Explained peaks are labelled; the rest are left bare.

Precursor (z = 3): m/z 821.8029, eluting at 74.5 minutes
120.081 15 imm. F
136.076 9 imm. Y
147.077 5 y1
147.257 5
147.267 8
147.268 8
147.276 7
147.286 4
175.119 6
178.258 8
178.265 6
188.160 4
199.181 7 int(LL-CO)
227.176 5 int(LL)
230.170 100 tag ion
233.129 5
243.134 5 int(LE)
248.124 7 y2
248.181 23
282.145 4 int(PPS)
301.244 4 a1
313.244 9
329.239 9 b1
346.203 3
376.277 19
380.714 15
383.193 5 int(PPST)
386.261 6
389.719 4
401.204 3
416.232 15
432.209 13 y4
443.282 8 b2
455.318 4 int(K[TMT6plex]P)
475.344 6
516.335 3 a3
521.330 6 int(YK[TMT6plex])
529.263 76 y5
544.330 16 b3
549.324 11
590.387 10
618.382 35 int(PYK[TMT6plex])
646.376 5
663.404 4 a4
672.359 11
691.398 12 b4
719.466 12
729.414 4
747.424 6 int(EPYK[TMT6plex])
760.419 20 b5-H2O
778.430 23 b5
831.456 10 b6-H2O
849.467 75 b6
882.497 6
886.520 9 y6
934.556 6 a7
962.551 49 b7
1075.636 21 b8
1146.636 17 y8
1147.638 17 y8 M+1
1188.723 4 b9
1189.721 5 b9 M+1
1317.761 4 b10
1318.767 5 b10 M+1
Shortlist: {"[TMT6plex]-VNTFSALLLEPYK[TMT6plex]PPSTQ": "99%"}
Chemical formula: C109[13C]8H185N23[15N]2O32; Theoretical neutral mass: 2462.3827 Da; Precursor mass error: +1.7 ppm; Cleavages seen: 15 of 17; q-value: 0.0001; Order not fixed by the main ion series: P11-Y12, P15-S16

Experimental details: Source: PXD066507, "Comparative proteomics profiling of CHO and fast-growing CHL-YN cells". In terms of species, the sample is from Cricetulus griseus. Sample details: tmt channels: CHO-K1-IgG cells, CHL-YN-IgG cells, lung tissue (triplicates); fraction: 24. Proteins were proteolysed with trypsin. How were the spectra acquired? On Orbitrap Fusion Lumos, using HCD.